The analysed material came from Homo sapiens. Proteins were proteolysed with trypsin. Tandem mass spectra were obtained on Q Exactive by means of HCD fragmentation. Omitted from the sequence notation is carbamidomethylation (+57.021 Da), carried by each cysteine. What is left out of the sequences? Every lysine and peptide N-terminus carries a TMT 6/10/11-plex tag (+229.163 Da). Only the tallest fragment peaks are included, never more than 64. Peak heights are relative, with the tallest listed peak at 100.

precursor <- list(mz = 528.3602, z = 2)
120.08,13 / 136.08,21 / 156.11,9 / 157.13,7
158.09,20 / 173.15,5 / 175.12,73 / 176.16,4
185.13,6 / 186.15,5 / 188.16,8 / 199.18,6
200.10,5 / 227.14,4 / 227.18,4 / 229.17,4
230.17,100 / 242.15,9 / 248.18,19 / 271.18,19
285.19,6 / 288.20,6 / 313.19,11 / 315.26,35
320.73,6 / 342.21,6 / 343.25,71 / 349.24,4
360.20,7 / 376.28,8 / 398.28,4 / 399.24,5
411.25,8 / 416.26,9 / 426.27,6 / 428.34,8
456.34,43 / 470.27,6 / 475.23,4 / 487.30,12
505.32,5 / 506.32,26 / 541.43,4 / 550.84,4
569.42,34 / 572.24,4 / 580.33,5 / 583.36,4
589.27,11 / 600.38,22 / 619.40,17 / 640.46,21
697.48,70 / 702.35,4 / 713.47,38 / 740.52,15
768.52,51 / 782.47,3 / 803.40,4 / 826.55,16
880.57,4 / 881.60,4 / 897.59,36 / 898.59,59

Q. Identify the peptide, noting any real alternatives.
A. LILAGALR
Estimated probability: 0.99
Other possibilities: none close

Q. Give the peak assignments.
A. {"230.17": "cleaved tag", "175.12": "y1+", "343.25": "b1+", "697.48": "b5+", "768.52": "b6+", "456.34": "b2+", "713.47": "y7+", "315.26": "a1+", "569.42": "b3+", "600.38": "y6+", "640.46": "b4+", "158.09": "y1-NH3+", "271.18": "y2-NH3+", "740.52": "a6+", "487.30": "y5+", "313.19": "int LAGA", "416.26": "y4+", "242.15": "int LAG", "428.34": "a2+", "157.13": "int LA-CO", "288.20": "y2+", "199.18": "int IL-CO", "470.27": "y5-NH3+", "342.21": "y3-NH3+", "185.13": "int LA", "399.24": "y4-NH3+", "200.10": "int AGA", "583.36": "y6-NH3+", "227.18": "int IL", "881.60": "b7+", "541.43": "a3+"}

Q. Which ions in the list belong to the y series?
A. y1, y2, y4, y5, y6 and y7.

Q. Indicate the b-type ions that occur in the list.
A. b1, b2, b3, b4, b5, b6 and b7.